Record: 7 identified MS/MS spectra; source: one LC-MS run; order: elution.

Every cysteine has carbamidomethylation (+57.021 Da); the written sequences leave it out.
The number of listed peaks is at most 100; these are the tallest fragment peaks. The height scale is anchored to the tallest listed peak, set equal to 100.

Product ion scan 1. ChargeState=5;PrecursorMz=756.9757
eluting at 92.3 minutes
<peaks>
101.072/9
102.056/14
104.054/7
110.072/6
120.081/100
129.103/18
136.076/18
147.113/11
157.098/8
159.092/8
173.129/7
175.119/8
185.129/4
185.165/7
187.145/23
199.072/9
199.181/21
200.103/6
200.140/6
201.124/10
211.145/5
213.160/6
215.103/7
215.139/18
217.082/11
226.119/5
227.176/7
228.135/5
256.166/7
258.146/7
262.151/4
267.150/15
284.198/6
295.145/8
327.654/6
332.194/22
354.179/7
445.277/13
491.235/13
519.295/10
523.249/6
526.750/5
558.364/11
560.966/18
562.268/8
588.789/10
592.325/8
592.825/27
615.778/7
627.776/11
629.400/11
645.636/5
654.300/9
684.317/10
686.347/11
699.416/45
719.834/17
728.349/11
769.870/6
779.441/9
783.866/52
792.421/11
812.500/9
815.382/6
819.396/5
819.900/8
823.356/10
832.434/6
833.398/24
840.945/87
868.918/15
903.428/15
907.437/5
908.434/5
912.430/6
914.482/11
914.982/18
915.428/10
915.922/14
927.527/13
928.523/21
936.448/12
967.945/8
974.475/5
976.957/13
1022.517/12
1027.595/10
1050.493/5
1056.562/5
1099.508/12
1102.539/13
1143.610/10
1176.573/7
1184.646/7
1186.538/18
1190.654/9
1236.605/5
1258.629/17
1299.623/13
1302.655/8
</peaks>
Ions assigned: y1 +K (147.113); y3 +GQ (332.194); y4 +I (445.277); y5 +L (558.364); y6 +A (629.400); y10 (928.523); y11 +V (1027.595); y12 +Y (1190.654); y16²⁺ (792.421); y17²⁺ +P (840.945); y17³⁺ (560.966); y18²⁺ +F (914.482); y20²⁺ +SE (1022.517); b2 +FF (295.145); b10²⁺ (627.776); b11²⁺ +I (684.317); b12²⁺ +A (719.834); b13²⁺ +Q (783.866); b14²⁺ +V (833.398); b15²⁺ +A (868.918); b16²⁺ +S (912.430); b17²⁺ +E (976.957); b18²⁺ +F (1050.493); y1-H2O (129.103); y2-NH3 (258.146); y17-NH3²⁺ (832.434); b16-H2O²⁺ (903.428); b17-H2O²⁺ (967.945); a2 (267.150); a3 (354.179); int VG (157.098); int IA (185.129); int SE-H2O (199.072); int LI-CO (199.181); int AQ (200.103); int QV-CO (200.140); int SE (217.082); int PGA (226.119); int LI (227.176); int QV (228.135); int AAL (256.166); int LIG (284.198); int PGAQH (491.235); int PGAQHY (654.300); imm Q (101.072); imm E (102.056); imm H (110.072); imm F (120.081); imm Y (136.076); y18²⁺ isotope (914.982)
Proposed peptide: FFSDKETFHDIAQVASEFPGAQHYVGGNAALIGQK via the M+1 peak (0.90)
Calculated mass: 3778.8380 Da

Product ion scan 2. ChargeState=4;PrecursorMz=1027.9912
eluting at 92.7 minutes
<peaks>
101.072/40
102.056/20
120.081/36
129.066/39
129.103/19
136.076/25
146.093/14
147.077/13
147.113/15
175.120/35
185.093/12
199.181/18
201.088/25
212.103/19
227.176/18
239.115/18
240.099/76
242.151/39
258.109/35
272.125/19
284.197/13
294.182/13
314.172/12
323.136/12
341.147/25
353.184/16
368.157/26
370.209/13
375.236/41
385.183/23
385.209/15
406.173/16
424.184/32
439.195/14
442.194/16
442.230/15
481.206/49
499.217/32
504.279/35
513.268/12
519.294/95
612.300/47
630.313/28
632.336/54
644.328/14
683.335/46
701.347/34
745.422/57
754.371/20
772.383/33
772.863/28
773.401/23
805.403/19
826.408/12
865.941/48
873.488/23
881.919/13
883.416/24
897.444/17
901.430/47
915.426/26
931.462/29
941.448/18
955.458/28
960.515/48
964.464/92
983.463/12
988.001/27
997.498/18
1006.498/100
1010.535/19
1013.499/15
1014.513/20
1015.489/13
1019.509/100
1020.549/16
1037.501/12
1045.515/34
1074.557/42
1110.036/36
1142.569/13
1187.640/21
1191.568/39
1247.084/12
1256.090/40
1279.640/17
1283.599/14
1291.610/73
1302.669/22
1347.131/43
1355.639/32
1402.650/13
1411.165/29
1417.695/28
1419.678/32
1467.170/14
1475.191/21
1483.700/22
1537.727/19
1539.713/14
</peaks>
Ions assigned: y1 +R (175.120); y3 +SL (375.236); y4 +E (504.279); y5 +Q (632.336); y6 +L (745.422); y7 +Q (873.488); y8 +S (960.515); y9 +N (1074.557); y10 +L (1187.640); y11 +D (1302.669); y12 +D (1417.695); y13²⁺ +K (773.401); y15²⁺ +GQ (865.941); y16²⁺ +M (931.462); y17²⁺ +L (988.001); y18²⁺ +D (1045.515); y19²⁺ +E (1110.036); y20²⁺ +Y (1191.568); y21²⁺ +E (1256.090); y22²⁺ +A (1291.610); y23²⁺ +Q (1355.639); y24²⁺ +Q (1419.678); y25²⁺ +Q (1483.700); b2 +EQ (258.109); b6 (630.313); b7 +A (701.347); b8 +A (772.383); b9 +E (901.430); b10 +L (1014.513); b11 +Q (1142.569); y21-H2O²⁺ (1247.084); y23-NH3²⁺ (1347.131); y24-NH3²⁺ (1411.165); y25-NH3²⁺ (1475.191); b2-H2O (240.099); b3-H2O (341.147); b4-H2O (442.194); b5-H2O (499.217); b6-H2O (612.300); b7-H2O (683.335); b8-H2O (754.371); b9-H2O (883.416); a1 (102.056); int AE (201.088); int LQ (242.151); int AAE (272.125); int AEL (314.172); int LQQ (370.209); int QQQ (385.183); int LAAE (385.209); int AELQ (442.230); imm Q (101.072); imm Y (136.076)
Proposed peptide: EQTTGLAAELQQQQAEYEDLMGQKDDLNSQLQESLR via the M+1 peak (0.90)
Calculated mass: 4106.9339 Da

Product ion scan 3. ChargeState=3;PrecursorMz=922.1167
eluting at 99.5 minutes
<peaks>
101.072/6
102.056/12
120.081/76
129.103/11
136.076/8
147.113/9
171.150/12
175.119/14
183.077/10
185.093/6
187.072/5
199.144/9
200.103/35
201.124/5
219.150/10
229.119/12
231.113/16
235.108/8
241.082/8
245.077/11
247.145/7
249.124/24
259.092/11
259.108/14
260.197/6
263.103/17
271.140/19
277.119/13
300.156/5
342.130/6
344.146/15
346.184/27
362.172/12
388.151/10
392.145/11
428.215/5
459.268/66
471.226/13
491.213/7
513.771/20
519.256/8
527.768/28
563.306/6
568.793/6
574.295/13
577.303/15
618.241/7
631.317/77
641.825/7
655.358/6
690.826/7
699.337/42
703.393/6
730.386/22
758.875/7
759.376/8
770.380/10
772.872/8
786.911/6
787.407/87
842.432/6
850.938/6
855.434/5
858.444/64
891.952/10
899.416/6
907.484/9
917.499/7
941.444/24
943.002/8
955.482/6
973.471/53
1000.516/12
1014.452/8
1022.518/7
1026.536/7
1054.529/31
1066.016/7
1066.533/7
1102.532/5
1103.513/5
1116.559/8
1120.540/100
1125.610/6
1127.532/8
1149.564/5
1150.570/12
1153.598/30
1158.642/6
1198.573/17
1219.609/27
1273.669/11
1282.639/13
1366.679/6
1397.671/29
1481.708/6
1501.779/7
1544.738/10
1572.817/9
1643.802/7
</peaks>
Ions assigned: y1 +R (175.119); y3 +GN (346.184); y4 +I (459.268); y5 +D (574.295); y6 +G (631.317); y7 +V (730.386); y8 +G (787.407); y9 +A (858.444); y10 +D (973.471); y11 +F (1120.540); y12 +V (1219.609); y13 +F (1366.679); y14 +D (1481.708); b2 +AQ (200.103); b3 +A (271.140); b6 +LDR (655.358); b7 +D (770.380); b9 +GN (941.444); b9²⁺ (471.226); b10 +L (1054.529); b10²⁺ (527.768); b11 +V (1153.598); b11²⁺ (577.303); b12 +E (1282.639); b12²⁺ (641.825); b13 +D (1397.671); b13²⁺ (699.337); b14 +F (1544.738); b14²⁺ (772.872); b15 +V (1643.802); y11-H2O (1102.532); y11-NH3 (1103.513); b2-NH3 (183.077); b10-NH3²⁺ (519.256); b11-NH3²⁺ (568.793); b13-NH3²⁺ (690.826); a10 (1026.536); a11 (1125.610); int DA (187.072); int LD-CO (201.124); int FV-CO (219.150); int LD (229.119); int DF-CO (235.108); int ED (245.077); int FV (247.145); int DF (263.103); int ALD (300.156); int VED (344.146); int DFV (362.172); int EDF (392.145); int QALD (428.215); int VEDF (491.213); imm Q (101.072); imm E (102.056); imm F (120.081)
Proposed peptide: AQALDRDGNLVEDFVFDAGVGDIGNR via the M+1 peak (0.90)
Calculated mass: 2762.3260 Da

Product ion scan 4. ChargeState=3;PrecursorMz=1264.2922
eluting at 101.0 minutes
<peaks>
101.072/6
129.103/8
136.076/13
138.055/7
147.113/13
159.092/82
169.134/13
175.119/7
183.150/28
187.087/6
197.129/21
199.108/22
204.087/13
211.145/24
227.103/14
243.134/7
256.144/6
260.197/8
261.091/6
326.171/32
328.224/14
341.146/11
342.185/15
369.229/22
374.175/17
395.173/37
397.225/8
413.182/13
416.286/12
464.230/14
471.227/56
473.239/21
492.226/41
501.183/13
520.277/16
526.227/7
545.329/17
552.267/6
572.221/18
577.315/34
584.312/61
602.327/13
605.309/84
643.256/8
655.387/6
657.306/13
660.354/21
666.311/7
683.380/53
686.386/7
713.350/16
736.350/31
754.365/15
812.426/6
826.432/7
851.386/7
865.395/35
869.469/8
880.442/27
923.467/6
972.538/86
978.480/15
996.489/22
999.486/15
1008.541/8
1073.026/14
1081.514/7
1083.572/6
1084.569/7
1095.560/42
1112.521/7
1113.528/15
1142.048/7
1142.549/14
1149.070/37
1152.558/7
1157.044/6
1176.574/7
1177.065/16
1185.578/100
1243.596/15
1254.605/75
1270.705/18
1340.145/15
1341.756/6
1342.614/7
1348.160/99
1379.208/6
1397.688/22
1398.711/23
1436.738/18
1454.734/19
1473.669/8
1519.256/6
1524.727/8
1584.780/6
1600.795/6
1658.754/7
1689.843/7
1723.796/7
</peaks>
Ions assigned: y1 +K (147.113); y2 +L (260.197); y4 +GV (416.286); y5 +E (545.329); y6 +D (660.354); y9 +PSK (972.538); y12 +GLQ (1270.705); y23²⁺ (1185.578); y26²⁺ +PLD (1348.160); y27²⁺ +V (1397.688); b2 +EP (227.103); b3 +W (413.182); b6 +PLM (754.365); b8 +EL (996.489); b9 +V (1095.560); y1-H2O (129.103); y10-NH3 (1083.572); y23-H2O²⁺ (1176.574); y23-NH3²⁺ (1177.065); b3-H2O (395.173); b4-H2O (492.226); b5-H2O (605.309); b6-H2O (736.350); b7-H2O (865.395); b8-H2O (978.480); a2 (199.108); int VP-CO (169.134); int PL-CO (183.150); int VP (197.129); int PL (211.145); int EL (243.134); int ME (261.091); int PLD (326.171); int PEN (341.146); int PLM (342.185); int LME (374.175); int WPL (397.225); int PLME (471.227); int PENGQ (526.227); int PLDPE (552.267); int PLMEL (584.312); int PLDPEN (666.311); int PLMELV (683.380); imm Q (101.072); imm W (159.092); y10-NH3 isotope (1084.569)
Proposed peptide: EPWPLMELVPLDPENGQTSGEEAGLQPSKDEGVLK via the M+1 peak (0.85) / EPWPLMELVPLDPEN[+0.9840]GQTSGEEAGLQPSKDEGVLK (0.05)
A deamidated peptide is hard to tell from a heavier isotope of the unmodified one.
Calculated mass: 3788.8455 Da

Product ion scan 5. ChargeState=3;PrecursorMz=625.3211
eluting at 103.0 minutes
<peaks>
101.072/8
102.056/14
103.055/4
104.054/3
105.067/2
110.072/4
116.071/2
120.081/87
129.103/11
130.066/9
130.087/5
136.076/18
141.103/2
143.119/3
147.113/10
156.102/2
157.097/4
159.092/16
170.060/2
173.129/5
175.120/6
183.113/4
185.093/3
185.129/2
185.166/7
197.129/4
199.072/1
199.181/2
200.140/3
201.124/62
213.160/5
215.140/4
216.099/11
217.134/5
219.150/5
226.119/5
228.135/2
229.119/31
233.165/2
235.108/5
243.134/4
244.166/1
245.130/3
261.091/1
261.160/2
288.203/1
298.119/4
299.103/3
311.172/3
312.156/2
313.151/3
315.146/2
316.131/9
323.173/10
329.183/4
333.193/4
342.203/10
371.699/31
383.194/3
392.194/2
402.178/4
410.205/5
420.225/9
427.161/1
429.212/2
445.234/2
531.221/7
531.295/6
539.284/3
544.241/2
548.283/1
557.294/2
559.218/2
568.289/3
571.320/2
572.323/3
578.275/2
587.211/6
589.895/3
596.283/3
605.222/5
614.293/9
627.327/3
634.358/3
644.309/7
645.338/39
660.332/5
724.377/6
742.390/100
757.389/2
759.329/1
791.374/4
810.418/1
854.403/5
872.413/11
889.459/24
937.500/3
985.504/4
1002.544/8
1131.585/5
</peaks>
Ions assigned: y1 +K (147.113); y2 +W (333.193); y3 +S (420.225); y4 +Q (548.283); y5 +P (645.338); y5²⁺ (323.173); y6 +P (742.390); y6²⁺ (371.699); y7 +F (889.459); y7²⁺ (445.234); y8 +I (1002.544); y9 +E (1131.585); b2 +DL (229.119); b3 +L (342.203); b5 +SQ (557.294); b7 +WE (872.413); b8 +I (985.504); y1-H2O (129.103); y1-NH3 (130.087); y5-H2O (627.327); y6-H2O (724.377); b5-H2O (539.284); b7-H2O (854.403); a2 (201.124); int EI-CO (215.140); int SQ (216.099); int FP-CO (217.134); int PQ (226.119); int IF-CO (233.165); int EI (243.134); int FP (245.130); int IF (261.160); int WE-H2O (298.119); int LSQ-H2O (311.172); int PQS (313.151); int QW (315.146); int WE (316.131); int LSQ (329.183); int SQW (402.178); int PPQS (410.205); int WEI (429.212); int SQWE (531.221); int PPQSW (596.283); imm Q (101.072); imm E (102.056); imm F (120.081); imm W (159.092)
Proposed peptide: DLLSQWEIFPPQSWK (0.99)
Calculated mass: 1872.9410 Da

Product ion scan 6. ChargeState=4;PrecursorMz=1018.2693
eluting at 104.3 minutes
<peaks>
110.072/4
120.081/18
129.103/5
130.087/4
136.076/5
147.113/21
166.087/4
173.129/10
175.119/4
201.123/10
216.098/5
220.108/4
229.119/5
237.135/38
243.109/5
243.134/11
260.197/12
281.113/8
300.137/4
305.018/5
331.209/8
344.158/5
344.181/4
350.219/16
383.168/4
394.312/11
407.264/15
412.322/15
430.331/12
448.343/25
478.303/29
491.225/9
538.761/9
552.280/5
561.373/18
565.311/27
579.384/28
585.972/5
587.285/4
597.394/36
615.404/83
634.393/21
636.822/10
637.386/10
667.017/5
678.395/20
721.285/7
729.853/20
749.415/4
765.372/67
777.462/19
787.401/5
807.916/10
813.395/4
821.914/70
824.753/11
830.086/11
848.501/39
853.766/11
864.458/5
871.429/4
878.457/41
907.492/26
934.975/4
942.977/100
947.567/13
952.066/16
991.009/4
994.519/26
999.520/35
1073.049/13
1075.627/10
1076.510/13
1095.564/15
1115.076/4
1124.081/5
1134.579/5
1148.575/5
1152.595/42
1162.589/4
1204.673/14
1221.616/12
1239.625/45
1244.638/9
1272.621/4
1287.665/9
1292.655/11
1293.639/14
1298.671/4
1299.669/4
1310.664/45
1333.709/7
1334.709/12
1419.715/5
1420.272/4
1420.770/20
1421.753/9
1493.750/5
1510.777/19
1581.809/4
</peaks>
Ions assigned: y1 +K (147.113); y2 +I (260.197); y3 +F (407.264); y4 +A (478.303); y6 +GV (634.393); y7 +D (749.415); y9 +GT (907.492); y10 +S (994.519); y11 +T (1095.564); y12 +G (1152.595); y13 +S (1239.625); y14 +A (1310.664); y16 +SI (1510.777); y17 +A (1581.809); b2 +VH (237.135); b3 +I (350.219); b5 +SD (552.280); b10 (1076.510); b10²⁺ (538.761); b11²⁺ +P (587.285); b12 +V (1272.621); b12²⁺ (636.822); b14²⁺ +AD (729.853); b15²⁺ +A (765.372); b16²⁺ +L (821.914); b17²⁺ +I (878.457); b17³⁺ (585.972); b18²⁺ +E (942.977); b19²⁺ +I (999.520); b20²⁺ +F (1073.049); b22³⁺ +TN (787.401); b23²⁺ +Q (1244.638); b23³⁺ (830.086); b24³⁺ +A (853.766); b37³⁺ (1221.616); y1-H2O (129.103); y1-NH3 (130.087); y12-H2O (1134.579); y14-H2O (1292.655); y14-NH3 (1293.639); y16-NH3 (1493.750); y23-H2O²⁺ (1148.575); b16-NH3²⁺ (813.395); b19-NH3²⁺ (991.009); b21-NH3²⁺ (1115.076); int IS-CO (173.129); int IS (201.123); int TN (216.098); int NQ (243.109); int IE (243.134); int TNQ (344.158); int FTNQ (491.225); imm H (110.072); imm F (120.081)
Proposed peptide: VHISDASTHQPVADALIEIFTNQASIASGTSGTDGVAFIK via the M+1 peak (0.90)
Calculated mass: 4068.0440 Da

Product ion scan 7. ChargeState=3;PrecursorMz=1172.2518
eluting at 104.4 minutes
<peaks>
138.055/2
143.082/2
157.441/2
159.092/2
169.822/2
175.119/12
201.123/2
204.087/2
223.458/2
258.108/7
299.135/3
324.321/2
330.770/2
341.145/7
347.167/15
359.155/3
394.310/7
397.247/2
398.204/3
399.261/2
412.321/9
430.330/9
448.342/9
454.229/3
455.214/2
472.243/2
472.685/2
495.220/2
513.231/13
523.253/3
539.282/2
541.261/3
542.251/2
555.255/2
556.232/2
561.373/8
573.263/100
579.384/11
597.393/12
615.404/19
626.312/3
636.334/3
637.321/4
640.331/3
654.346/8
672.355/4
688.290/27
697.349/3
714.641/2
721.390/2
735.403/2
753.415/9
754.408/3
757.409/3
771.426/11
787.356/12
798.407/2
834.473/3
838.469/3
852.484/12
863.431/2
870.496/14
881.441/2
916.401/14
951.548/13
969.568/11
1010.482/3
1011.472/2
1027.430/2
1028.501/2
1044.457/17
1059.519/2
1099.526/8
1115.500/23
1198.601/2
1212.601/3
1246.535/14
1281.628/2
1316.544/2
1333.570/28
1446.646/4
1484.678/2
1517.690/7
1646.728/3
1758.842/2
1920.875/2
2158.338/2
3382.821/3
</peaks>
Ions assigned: y1 +R (175.119); y3 +GD (347.167); y5 +PE (573.263); y6 +D (688.290); y7 +V (787.356); y8 +E (916.401); y9 +Q (1044.457); y10 +A (1115.500); y11 +M (1246.535); y12 +S (1333.570); y13 +L (1446.646); y14 +A (1517.690); y15 +E (1646.728); b2 +QE (258.108); b3 +T (359.155); b4 +I (472.243); b6 +SL (672.355); b7 +V (771.426); b8 +V (870.496); b9 +V (969.568); y5-H2O (555.255); y5-NH3 (556.232); y9-NH3 (1027.430); y12-NH3 (1316.544); b3-H2O (341.145); b4-H2O (454.229); b4-NH3 (455.214); b5-H2O (541.261); b5-NH3 (542.251); b6-H2O (654.346); b7-H2O (753.415); b8-H2O (852.484); b9-H2O (951.548); int IS (201.123); int PSN (299.135); int VPSN (398.204); int SLVV (399.261); int PSNVD (513.231); int PSNVDI (626.312)
Proposed peptide: QETISLVVVPSNVDIATTEALSMAQEVDPEGDR via the M+1 peak (0.90)
Calculated mass: 3512.7192 Da

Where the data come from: The biological material was derived from Homo sapiens. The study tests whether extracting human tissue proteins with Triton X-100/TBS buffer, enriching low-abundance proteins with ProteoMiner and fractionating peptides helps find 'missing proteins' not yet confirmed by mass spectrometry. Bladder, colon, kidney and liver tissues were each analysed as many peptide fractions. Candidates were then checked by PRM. The sample was digested using trypsin. Fragmentation type: HCD.